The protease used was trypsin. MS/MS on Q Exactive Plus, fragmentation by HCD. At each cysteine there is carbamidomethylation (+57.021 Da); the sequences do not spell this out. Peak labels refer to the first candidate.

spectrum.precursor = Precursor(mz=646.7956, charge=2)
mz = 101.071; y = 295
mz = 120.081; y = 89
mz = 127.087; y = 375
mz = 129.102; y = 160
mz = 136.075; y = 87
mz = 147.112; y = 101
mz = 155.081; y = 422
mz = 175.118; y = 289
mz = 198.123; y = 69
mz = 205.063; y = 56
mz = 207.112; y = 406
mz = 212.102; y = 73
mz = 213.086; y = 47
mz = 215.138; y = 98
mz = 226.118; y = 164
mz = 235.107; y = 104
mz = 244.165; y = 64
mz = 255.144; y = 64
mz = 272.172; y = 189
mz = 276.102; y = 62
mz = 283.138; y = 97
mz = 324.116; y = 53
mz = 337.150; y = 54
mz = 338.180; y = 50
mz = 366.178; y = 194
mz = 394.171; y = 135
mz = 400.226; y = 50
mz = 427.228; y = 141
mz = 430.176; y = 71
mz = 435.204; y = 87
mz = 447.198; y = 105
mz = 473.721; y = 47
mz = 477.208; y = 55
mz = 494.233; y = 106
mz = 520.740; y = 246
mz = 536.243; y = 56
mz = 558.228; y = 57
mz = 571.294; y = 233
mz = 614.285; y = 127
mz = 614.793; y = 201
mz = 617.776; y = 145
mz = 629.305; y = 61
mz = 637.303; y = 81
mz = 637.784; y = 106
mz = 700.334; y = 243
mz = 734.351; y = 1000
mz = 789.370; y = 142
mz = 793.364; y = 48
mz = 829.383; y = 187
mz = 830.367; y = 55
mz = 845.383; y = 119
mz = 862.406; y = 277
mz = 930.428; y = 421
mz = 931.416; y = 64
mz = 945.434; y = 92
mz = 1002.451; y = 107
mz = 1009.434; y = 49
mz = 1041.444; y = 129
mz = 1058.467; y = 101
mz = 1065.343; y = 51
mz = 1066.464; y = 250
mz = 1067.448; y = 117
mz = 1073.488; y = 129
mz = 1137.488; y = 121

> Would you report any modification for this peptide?
Nope.

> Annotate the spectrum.
175.118 (y1), 272.172 (y2), 400.226 (y3), 571.294 (y5), 700.334 (y6), 829.383 (y7), 930.428 (y8), 1058.467 (y9), 235.107 (b2), 255.144 (y2-17), 1041.444 (y9-17), 520.740 (y9-18^2+), 207.112 (a2), 637.784 (precursor-18^2+), 101.071 (imm. Q), 120.081 (imm. F)

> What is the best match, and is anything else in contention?
SFQTEEGNQPR (99%)
Another precursor seems to contribute: GPAGM(+15.99)QPTTMER/2 at m/z 646.29, with 155.081 (b2), 226.118 (b3), 283.138 (b4), 430.176 (b5), 435.204 (y3), 734.351 (y6), 862.406 (y7), 1009.434 (y8), 1066.464 (y9)